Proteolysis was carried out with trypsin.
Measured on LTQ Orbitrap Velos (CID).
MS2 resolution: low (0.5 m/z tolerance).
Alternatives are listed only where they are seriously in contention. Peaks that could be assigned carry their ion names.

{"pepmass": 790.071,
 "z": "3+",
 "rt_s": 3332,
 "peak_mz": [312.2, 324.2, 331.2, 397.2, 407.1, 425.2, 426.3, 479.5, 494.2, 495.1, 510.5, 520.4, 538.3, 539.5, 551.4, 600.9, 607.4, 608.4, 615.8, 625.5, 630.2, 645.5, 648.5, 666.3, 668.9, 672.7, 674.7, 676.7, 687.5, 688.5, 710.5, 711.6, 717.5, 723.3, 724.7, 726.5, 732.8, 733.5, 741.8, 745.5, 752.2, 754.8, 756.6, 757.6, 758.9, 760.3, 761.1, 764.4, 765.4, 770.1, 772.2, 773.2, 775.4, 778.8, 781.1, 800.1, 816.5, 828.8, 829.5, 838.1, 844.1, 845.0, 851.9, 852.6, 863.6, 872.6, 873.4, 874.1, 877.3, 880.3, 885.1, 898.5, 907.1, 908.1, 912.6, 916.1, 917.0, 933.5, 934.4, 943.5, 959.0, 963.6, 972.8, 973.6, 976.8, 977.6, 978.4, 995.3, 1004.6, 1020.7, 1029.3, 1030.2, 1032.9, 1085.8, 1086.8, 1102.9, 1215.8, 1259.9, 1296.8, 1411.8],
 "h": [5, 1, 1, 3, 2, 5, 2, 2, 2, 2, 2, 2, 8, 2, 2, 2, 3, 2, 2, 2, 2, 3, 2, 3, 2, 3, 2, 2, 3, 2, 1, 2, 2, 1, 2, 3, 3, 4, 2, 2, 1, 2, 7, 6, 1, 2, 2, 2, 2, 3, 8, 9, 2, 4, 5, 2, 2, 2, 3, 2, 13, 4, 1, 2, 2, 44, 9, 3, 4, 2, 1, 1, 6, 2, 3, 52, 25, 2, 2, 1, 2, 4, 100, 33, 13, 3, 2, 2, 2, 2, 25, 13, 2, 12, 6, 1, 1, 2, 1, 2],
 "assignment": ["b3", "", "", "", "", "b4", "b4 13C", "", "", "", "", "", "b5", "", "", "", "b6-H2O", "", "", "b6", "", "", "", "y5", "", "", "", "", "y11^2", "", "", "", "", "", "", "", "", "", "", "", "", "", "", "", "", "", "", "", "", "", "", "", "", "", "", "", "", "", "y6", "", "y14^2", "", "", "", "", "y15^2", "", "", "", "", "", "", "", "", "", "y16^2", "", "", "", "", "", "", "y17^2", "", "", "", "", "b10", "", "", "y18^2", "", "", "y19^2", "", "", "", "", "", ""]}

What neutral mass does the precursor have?
Evaluating 3 × (m/z − 1.00728) gives 2367.191 Da.

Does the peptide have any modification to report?
No modifications to list.

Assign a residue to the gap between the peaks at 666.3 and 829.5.
The gap is 163.2, which matches tyrosine (Y), residue mass 163.1.

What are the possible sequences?
TPLIISGPTDDSVDKYYTINR
Probability correct: 0.99
Lower-ranked matches: -

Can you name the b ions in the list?
b3, b4, b5, b6 and b10.

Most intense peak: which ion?
m/z 972.8 corresponds to y17^2, i.e. the last 17 residues (ISGPTDDSVDKYYTINR), charge 2+.